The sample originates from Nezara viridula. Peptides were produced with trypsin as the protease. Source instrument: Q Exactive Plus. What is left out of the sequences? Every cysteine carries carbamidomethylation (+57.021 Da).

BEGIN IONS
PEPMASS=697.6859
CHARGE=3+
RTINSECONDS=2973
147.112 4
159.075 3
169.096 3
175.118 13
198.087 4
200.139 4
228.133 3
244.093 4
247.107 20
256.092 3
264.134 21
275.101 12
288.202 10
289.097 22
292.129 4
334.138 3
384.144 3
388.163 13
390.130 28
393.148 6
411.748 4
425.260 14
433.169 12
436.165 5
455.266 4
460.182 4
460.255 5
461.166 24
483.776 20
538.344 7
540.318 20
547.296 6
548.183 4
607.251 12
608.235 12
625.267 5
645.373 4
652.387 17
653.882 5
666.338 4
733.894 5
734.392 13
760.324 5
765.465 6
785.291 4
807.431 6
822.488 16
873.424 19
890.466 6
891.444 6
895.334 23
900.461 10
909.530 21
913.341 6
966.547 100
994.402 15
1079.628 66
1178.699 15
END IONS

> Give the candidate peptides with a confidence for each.
QYDAFCQVLGSGLNLHLR
Certainty: 99%

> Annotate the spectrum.
y9: 966.547
y10: 1079.628
b3-NH3: 390.130
b4-NH3: 461.166
b7-H2O: 895.334
int CQ: 289.097
a2: 264.134
y8: 909.530
y9^2+: 483.776
y10^2+: 540.318
y5: 652.387
y7: 822.488
y11: 1178.699
b8-H2O: 994.402
y3: 425.260
y1: 175.118
int CQV: 388.163
b5-NH3: 608.235
b2-NH3: 275.101
b5-H2O: 607.251
y2: 288.202
y16^2+: 900.461
y4: 538.344
y14^2+: 807.431
y6: 765.465
b7: 913.341
int FCQ: 436.165
y13^2+: 733.894
b5: 625.267
y12^2+: 653.882
int QV-CO: 200.139
b2: 292.129
b4-H2O: 460.182
b6: 785.291
y12-NH3^2+: 645.373
y7^2+: 411.748
y8^2+: 455.266
int DAF: 334.138
int QV: 228.133

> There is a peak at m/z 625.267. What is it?
Assignment for m/z 625.267: b5, i.e. the first 5 residues (QYDAF), charge 1+.

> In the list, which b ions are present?
b2, b5, b6 and b7.